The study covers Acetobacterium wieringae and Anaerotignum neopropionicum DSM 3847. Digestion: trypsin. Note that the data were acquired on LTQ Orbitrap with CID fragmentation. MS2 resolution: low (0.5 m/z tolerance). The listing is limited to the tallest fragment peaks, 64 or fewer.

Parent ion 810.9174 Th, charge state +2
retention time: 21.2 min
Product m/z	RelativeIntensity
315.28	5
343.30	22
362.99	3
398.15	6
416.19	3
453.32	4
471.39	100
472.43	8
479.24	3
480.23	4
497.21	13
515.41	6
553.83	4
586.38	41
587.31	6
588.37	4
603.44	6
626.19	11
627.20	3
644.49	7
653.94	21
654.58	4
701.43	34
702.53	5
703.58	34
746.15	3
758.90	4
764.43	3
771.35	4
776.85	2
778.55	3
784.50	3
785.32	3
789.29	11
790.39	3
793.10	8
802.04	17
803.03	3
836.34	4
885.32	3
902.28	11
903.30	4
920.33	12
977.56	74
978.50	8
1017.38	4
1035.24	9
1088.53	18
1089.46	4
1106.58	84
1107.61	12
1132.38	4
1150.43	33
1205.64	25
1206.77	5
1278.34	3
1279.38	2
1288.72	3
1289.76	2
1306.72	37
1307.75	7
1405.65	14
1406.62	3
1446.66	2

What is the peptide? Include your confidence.
#1 SQVTVEYIDDKPAR, 0.99

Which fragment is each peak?
343.30: y3, 471.39: y4, 586.38: y5, 701.43: y6, 977.56: y8, 1106.58: y9, 553.83: y9(2+), 1205.64: y10, 603.44: y10(2+), 1306.72: y11, 653.94: y11(2+), 1405.65: y12, 703.58: y12(2+), 315.28: b3, 416.19: b4, 515.41: b5, 644.49: b6, 920.33: b8, 1150.43: b10, 1446.66: b13, 453.32: y4-H2O, 1088.53: y9-H2O, 1288.72: y11-H2O, 398.15: b4-H2O, 497.21: b5-H2O, 789.29: b7-H2O, 802.04: parent-H2O(2+), 472.43: y4+i, 587.31: y5+i, 702.53: y6+i, 978.50: y8+i, 1107.61: y9+i, 1206.77: y10+i, 1307.75: y11+i, 1406.62: y12+i

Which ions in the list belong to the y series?
y3, y4, y5, y6, y8, y9, y10, y11 and y12.